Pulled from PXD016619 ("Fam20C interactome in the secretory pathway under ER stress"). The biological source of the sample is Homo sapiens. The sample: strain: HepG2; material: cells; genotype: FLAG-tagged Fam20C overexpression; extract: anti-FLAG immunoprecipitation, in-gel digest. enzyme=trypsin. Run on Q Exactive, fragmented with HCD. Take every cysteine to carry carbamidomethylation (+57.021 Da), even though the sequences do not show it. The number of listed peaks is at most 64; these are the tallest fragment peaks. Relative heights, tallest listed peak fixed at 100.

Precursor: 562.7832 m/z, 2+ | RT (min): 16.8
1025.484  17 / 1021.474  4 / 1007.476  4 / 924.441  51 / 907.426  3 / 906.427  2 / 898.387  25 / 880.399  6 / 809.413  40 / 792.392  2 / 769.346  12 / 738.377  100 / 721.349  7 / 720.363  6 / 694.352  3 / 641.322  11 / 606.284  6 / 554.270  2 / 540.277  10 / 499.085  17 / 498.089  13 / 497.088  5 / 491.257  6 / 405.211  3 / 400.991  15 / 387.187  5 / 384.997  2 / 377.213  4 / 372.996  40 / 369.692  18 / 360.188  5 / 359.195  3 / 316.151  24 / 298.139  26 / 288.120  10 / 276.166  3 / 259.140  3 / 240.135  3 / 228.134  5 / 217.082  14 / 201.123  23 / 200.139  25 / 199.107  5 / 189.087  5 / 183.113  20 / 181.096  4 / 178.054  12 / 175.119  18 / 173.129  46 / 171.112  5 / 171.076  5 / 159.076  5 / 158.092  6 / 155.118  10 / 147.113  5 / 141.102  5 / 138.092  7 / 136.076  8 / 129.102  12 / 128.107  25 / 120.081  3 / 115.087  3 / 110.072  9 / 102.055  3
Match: VTDAPTYTTR
Match confidence: high
Modifications: none
Calculated mass: 1123.5510 Da
Bonds covered: 9 of 9
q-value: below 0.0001
Protein match: CDKN2A-interacting protein (CDKN2AIP, Q9NXV6)
Neutral mass: 1123.552 Da
Matched peaks: 136.08 imm(Y); 158.09 y1-NH3; 171.11 internal PT-CO; 173.13 a2; 175.12 y1; 181.10 internal PT-H2O; 183.11 b2-H2O; 189.09 internal TD-CO; 199.11 internal PT; 201.12 b2; 217.08 internal TD; 259.14 y2-NH3; 276.17 y2; 288.12 internal TDA; 298.14 b3-H2O; 316.15 b3; 359.20 a4; 360.19 y3-NH3; 369.69 y6++; 377.21 y3; 387.19 b4; 405.21 y7++; 540.28 y4; 554.27 precursor-NH3++; 641.32 y5; 720.36 y6-H2O; 721.35 y6-NH3; 738.38 y6; 792.39 y7-NH3; 809.41 y7; 906.43 y8-H2O; 907.43 y8-H2O isotope; 924.44 y8; 1007.48 y9-H2O; 1025.48 y9